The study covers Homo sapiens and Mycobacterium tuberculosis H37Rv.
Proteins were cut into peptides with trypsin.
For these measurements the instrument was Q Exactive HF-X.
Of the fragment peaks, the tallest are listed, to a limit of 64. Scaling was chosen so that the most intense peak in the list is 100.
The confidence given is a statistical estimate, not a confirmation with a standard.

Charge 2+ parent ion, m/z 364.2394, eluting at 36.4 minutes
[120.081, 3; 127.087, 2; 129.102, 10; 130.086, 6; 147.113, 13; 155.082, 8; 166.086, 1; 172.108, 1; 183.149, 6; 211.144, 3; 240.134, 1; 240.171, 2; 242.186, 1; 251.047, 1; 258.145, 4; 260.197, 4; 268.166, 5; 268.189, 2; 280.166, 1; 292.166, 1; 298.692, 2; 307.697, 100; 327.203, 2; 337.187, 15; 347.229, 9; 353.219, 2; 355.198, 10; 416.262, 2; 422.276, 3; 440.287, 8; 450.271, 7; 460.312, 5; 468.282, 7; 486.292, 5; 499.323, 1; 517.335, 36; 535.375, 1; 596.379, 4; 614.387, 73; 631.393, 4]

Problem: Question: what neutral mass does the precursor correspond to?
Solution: Multiplying (m/z − 1.00728) by 2 gives a neutral mass of 726.464 Da.

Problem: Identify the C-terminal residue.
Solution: K, lysine.

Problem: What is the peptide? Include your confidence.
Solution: IPGLSLK
Assignment confidence: 99%

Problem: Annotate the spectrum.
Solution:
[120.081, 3 ?; 127.087, 2 internal PG-CO; 129.102, 10 y1-H2O; 130.086, 6 y1-NH3; 147.113, 13 y1; 155.082, 8 internal PG; 166.086, 1 ?; 172.108, 1 ?; 183.149, 6 a2; 211.144, 3 b2; 240.134, 1 internal GLS-H2O; 240.171, 2 a3; 242.186, 1 y2-H2O; 251.047, 1 ?; 258.145, 4 internal GLS; 260.197, 4 y2; 268.166, 5 b3; 268.189, 2 ?; 280.166, 1 ?; 292.166, 1 ?; 298.692, 2 y6-H2O^2; 307.697, 100 y6^2; 327.203, 2 ?; 337.187, 15 ?; 347.229, 9 y3; 353.219, 2 ?; 355.198, 10 internal PGLS; 416.262, 2 ?; 422.276, 3 ?; 440.287, 8 a5; 450.271, 7 b5-H2O; 460.312, 5 y4; 468.282, 7 b5; 486.292, 5 ?; 499.323, 1 y5-H2O; 517.335, 36 y5; 535.375, 1 ?; 596.379, 4 y6-H2O; 614.387, 73 y6; 631.393, 4 ?]